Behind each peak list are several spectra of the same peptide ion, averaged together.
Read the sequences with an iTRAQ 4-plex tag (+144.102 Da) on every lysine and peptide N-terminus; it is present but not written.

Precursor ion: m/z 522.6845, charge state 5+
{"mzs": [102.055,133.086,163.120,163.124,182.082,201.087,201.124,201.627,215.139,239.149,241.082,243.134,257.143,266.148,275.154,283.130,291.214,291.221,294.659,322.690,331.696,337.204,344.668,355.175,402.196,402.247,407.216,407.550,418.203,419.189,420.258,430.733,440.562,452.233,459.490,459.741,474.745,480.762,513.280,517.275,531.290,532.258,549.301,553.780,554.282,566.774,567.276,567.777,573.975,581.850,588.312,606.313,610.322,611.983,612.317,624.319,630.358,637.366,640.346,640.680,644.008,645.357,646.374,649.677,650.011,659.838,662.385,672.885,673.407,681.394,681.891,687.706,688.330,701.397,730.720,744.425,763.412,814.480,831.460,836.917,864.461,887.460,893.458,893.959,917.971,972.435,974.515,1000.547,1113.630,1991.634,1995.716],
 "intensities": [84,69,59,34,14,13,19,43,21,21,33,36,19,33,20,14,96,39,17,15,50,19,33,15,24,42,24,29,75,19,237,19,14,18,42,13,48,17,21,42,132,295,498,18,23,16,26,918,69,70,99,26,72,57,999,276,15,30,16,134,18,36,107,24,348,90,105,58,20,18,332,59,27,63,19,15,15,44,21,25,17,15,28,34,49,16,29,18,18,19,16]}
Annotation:
291.214	y1 +K
420.258	y2 +E
549.301	y3 +E
275.154	y3^2
662.385	y4 +L
331.696	y4^2
581.850	y7^2 +KDI
646.374	y8^2 +E
681.891	y9^2 +A
831.460	y12^2 +DAI
688.330	b5
344.668	b5^2
418.203	b6^2 +F
474.745	b7^2 +L
532.258	b8^2 +D
355.175	b8^3
567.777	b9^2 +A
624.319	b10^2 +I
659.838	b11^2 +A
573.975	b13^3 +EK
917.971	b14^2 +D
612.317	b14^3
974.515	b15^2 +I
650.011	b15^3
687.706	b16^3 +L
730.720	b17^3 +E
402.247	y2-H2O
201.627	y2-H2O^2
531.290	y3-H2O
266.148	y3-H2O^2
645.357	y4-NH3
322.690	y4-H2O^2
637.366	y8-H2O^2
672.885	y9-H2O^2
452.233	a3
201.087	int. AE
215.139	int. LE-CO
243.134	int. LE
517.275	int. EKD
588.312	int. AEKD
630.358	int. EKDI
102.055	immonium E
What it could be: {"Q(-17.03)HSAHFLDAIAEKDILEEK": 0.99}
Mods: cyclisation to pyroglutamate on Q1 | Chemical formula: C109[13C]9H185N28[15N]3O35 | Matched intensity: 80% | Source protein: High molecular weight rhoptry protein 3 (RhopH3, Q8I395) | Species: Plasmodium falciparum

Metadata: Organism: Plasmodium falciparum. Spectra were acquired by HCD fragmentation.